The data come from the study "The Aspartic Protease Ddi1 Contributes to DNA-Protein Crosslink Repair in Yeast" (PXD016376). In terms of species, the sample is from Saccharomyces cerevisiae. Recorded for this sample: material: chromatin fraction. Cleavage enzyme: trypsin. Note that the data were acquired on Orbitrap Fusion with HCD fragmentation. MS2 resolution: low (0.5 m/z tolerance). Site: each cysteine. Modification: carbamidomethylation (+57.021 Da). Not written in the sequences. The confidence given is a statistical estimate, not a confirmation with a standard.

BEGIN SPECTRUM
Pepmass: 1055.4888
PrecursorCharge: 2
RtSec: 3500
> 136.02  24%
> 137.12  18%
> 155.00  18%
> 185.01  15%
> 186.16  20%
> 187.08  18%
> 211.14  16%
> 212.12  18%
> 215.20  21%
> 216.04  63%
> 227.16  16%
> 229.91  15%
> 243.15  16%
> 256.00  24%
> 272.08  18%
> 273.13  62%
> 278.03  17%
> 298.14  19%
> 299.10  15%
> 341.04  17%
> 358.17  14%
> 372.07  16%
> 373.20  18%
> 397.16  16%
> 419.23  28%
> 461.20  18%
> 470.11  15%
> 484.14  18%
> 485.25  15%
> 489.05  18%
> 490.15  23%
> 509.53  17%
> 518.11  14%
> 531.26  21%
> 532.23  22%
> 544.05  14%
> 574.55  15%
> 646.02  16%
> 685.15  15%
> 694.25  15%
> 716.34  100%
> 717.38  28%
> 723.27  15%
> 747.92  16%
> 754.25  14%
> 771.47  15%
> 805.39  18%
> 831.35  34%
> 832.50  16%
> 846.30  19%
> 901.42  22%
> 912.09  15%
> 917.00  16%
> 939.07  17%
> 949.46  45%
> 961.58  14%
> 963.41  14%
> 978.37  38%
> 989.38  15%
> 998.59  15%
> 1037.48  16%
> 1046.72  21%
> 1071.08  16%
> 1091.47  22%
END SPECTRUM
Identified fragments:
y1 +K[Label:13C(6)15N(2)]	155.00
y3 +YT	419.23
y4 +A	490.15
y6 +PE	716.34
y7 +D	831.35
y8 +F	978.37
y9 +I	1091.47
y14^2	805.39
y18^2	998.59
b2 +NT	216.04
b3 +G	273.13
b3-17	256.00
b5-17	484.14
a4	358.17
precursor-18^2	1046.72
Y immonium	136.02
y6 isotope	717.38
y7 isotope	832.50
ID: NTGIDSQTSDIFDPEAYTK[Label:13C(6)15N(2)]
Confidence: 0.99
Close rivals: none close
Modifications: a heavy SILAC label on K19; Calculated monoisotopic mass: 2108.9630 Da; Mass error: +0.0 ppm; Share of listed intensity explained: 42%; Bonds covered: 11 of 18; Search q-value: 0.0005; Protein match: Protein TMA108 (TMA108, P40462); Species: Saccharomyces cerevisiae; Neutral mass: 2108.963 Da